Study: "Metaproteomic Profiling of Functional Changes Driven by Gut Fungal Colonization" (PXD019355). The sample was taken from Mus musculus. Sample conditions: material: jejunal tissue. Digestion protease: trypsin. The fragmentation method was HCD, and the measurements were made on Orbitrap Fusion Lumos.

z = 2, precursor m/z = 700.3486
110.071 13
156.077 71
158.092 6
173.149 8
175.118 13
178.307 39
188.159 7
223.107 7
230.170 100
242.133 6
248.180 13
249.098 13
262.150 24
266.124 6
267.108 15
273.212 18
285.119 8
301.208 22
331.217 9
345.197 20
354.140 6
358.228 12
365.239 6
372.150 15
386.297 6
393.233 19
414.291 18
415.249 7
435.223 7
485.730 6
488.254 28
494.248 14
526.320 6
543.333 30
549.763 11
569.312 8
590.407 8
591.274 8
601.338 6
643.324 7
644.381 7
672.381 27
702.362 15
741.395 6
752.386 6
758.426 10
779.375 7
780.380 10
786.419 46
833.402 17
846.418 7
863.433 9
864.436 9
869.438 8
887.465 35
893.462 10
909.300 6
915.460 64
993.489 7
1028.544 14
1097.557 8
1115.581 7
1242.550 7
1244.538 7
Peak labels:
110.07: imm H
156.08: y1
230.17: intact tag
267.11: y2-H2O
273.21: a1
285.12: y2
301.21: b1
354.14: y3-H2O
372.15: y3
386.30: a2
414.29: b2
543.33: b3
644.38: a4
672.38: b4
758.43: a5
786.42: b5
887.47: a6
915.46: b6
1028.54: b7
1097.56: b8-H2O
1115.58: b8
Proposed peptides:
  (tmt)-ALEENEISEH (99%)
Mods: a TMT 6/10/11-plex tag on the N-terminus
Formula: C56[13C]4H95N14[15N]O23
Mass error: -0.2 ppm
Share of listed intensity explained: 54%
Cleavages seen: 9 of 9
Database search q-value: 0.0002
Source protein: Coatomer subunit delta (Arcn1, Q5XJY5)
Precursor neutral mass: 1398.683 Da
Order taken from the database: none